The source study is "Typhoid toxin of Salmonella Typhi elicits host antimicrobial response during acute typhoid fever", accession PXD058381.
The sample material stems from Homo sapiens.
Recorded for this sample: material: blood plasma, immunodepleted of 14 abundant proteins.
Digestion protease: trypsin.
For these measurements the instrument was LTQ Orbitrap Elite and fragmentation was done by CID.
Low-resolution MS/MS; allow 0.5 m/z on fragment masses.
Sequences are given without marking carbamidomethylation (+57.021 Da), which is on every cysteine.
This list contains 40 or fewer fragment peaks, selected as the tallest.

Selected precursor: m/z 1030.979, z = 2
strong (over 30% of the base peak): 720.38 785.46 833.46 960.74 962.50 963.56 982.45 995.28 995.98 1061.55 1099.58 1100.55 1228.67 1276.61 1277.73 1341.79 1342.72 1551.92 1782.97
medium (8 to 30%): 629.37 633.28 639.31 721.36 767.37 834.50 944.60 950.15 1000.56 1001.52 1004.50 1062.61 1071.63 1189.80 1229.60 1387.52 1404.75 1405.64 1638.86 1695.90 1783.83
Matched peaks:
  633.28 y5
  720.38 y6 +S
  833.46 y7 +L
  962.50 y8 +E
  1061.55 y9 +V
  1189.80 y10 +Q
  1276.61 y11 +S
  1404.75 y12 +Q
  1551.92 y13 +F
  1638.86 y14 +S
  1695.90 y15 +G
  1782.97 y16 +S
  960.74 y17 2+ +H
  785.46 b7
  1000.56 b9 +SQ
  1099.58 b10 +V
  1228.67 b11 +E
  1341.79 b12 +L
  639.31 b6-H2O
  767.37 b7-H2O
  629.37 a6
  1071.63 a10
  721.36 y6 iso1
  834.50 y7 iso1
  963.56 y8 iso1
  1001.52 b9 iso1
  1062.61 y9 iso1
  1100.55 b10 iso1
  1229.60 b11 iso1
  1277.73 y11 iso1
  1342.72 b12 iso1
  1405.64 y12 iso1
  1783.83 y16 iso1
Assignment: [Formyl]-IHSGSFQSQVELSNDQEK (90%)
Modifications: formylation on the N-terminus; Molecular formula: C86H133N25O34; Intensity explained: 84%; Bond coverage: 13 of 17; Protein match: Apolipoprotein B-100 (APOB, P04114); Organism: Homo sapiens; Observed mass: 2059.943 Da